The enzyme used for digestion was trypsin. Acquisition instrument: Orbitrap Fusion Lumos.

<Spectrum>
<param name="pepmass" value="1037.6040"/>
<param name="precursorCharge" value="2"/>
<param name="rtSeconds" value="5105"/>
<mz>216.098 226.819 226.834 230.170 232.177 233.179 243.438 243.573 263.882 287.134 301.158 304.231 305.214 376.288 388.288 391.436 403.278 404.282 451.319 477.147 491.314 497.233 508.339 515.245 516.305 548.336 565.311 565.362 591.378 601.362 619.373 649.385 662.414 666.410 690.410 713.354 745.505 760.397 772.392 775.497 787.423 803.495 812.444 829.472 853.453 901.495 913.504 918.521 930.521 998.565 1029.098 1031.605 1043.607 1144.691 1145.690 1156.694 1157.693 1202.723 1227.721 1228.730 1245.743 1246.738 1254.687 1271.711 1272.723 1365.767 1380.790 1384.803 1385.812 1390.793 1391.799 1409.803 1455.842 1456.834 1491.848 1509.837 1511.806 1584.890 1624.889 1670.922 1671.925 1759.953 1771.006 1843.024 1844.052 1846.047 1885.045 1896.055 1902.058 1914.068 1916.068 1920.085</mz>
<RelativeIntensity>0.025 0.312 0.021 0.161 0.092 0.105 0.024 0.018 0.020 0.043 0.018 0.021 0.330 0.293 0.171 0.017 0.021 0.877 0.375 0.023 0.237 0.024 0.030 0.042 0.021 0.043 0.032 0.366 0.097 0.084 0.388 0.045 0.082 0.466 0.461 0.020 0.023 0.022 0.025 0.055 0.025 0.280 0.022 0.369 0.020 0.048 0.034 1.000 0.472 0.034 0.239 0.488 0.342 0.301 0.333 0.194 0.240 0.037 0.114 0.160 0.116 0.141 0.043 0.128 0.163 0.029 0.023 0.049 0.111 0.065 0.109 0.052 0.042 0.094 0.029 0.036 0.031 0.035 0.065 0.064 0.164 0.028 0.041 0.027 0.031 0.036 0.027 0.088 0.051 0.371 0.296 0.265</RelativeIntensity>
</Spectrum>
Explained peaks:
451.319 y(1)
565.362 y(2)
666.410 y(3)
829.472 y(4)
930.521 y(5)
1043.607 y(6)
1156.694 y(7)
1271.711 y(8)
1384.803 y(9)
1455.842 y(10)
1670.922 y(12)
404.282 b(1)
491.314 b(2)
619.373 b(3)
690.410 b(4)
803.495 b(5)
918.521 b(6)
1031.605 b(7)
1144.691 b(8)
1245.743 b(9)
1509.837 b(11)
548.336 y(2)-NH3
649.385 y(3)-NH3
812.444 y(4)-NH3
1254.687 y(8)-NH3
601.362 b(3)-H2O
901.495 b(6)-NH3
1227.721 b(9)-H2O
1390.793 b(10)-H2O
1491.848 b(11)-H2O
376.288 a(1)
591.378 a(3)
662.414 a(4)
775.497 a(5)
1029.098 prec-NH3++
216.098 internal-SQ
287.134 internal-SQA
305.214 intact tag
1145.690 b(8) isotope
1157.693 y(7) isotope
1228.730 b(9)-H2O isotope
1246.738 b(9) isotope
1272.723 y(8) isotope
1391.799 b(10)-H2O isotope
What it could be:
1. [+304.2071]-VSQALDILTYTNK[+304.2071] (99%)
Modifications: a TMTpro tag on the N-terminus and a TMTpro tag on K13
Elemental formula: C81[13C]14H158N18[15N]4O28
Precursor mass error: -1.6 ppm
Matched intensity: 75%
Bonds covered: 12 of 12
Neutral mass: 2073.193 Da